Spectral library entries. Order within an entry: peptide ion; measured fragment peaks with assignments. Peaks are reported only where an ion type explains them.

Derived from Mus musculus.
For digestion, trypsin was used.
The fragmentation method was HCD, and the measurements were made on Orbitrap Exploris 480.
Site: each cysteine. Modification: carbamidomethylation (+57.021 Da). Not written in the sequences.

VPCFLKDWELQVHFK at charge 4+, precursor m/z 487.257
120.081 / 100 (Imm-F)
110.071 / 66 (Imm-H)
129.102 / 32 (y1-H2O)
616.316 / 26 (y14+++)
159.091 / 22 (Imm-W)
147.113 / 20 (y1)
658.368 / 19 (y5)
795.431 / 18 (y12++)
875.432 / 17 (y13++)
431.240 / 17 (y3)
462.487 / 16 (y14++++)
771.465 / 14 (y6)
900.486 / 14 (y7)
294.180 / 12 (y2)
721.889 / 12 (y11++)
583.966 / 11 (y13+++)
Confidence: 0.99